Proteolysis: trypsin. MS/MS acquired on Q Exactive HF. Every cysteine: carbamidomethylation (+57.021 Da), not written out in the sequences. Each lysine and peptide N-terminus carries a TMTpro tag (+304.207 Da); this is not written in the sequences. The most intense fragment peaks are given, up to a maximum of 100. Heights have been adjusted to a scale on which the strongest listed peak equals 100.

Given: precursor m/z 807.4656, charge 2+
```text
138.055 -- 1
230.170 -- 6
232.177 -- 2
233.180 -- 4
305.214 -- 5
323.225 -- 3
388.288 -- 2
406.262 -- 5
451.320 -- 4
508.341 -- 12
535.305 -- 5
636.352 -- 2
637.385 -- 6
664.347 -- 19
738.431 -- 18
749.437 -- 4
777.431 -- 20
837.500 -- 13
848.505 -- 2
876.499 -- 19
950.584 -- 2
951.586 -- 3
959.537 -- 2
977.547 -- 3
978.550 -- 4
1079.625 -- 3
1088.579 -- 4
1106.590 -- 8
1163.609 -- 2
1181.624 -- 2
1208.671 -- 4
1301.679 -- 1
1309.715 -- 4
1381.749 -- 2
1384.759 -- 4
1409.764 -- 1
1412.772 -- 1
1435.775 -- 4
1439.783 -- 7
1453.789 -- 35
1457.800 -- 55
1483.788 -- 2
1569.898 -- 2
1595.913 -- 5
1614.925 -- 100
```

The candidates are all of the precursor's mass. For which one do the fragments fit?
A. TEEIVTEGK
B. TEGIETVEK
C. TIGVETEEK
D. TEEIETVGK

A, which is TEEIVTEGK. Ion types: b and y; matched: 16 for A, 6 for B, 4 for C and 12 for D.

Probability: 99%
Marked peaks: 305.21 (whole tag), 406.26 (b1), 451.32 (y1), 508.34 (y2), 535.31 (b2), 636.35 (a3), 637.39 (y3), 664.35 (b3), 738.43 (y4), 749.44 (a4), 777.43 (b4), 837.50 (y5), 848.51 (a5), 876.50 (b5), 950.58 (y6), 959.54 (b6-H2O), 977.55 (b6), 978.55 (b6 isotope), 1079.63 (y7), 1088.58 (b7-H2O), 1106.59 (b7), 1163.61 (b8), 1208.67 (y8)